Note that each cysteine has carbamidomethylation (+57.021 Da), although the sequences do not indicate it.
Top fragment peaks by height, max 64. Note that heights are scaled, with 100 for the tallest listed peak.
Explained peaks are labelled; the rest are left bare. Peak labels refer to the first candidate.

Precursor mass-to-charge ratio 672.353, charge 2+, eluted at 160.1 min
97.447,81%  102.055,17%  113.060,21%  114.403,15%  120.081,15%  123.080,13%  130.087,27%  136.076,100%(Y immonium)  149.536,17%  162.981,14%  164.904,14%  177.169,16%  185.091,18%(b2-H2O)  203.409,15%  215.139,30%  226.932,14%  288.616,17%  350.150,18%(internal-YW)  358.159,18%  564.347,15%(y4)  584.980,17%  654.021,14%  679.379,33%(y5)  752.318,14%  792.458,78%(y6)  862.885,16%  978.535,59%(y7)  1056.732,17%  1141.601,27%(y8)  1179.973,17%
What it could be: {"TTYWIDYILR": 0.99}
PTMs: none | Elemental formula: C65H94N14O17 | Matched intensity: 44% | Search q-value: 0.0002 | From protein: 2-hydroxyacylsphingosine 1-beta-galactosyltransferase (Ugt8, Q64676) | Taxon: Mus musculus | Order not fixed by the main ion series: Y7-R10

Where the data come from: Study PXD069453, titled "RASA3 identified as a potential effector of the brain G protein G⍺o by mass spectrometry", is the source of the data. The sample is from Mus musculus. Experimental condition: material: whole brain lysate immunoprecipitate; treatment: control IgG IP; extract: gel plug in-gel tryptic digest. Proteins were cut into peptides with trypsin. Which instrument and fragmentation? Q Exactive Plus and HCD.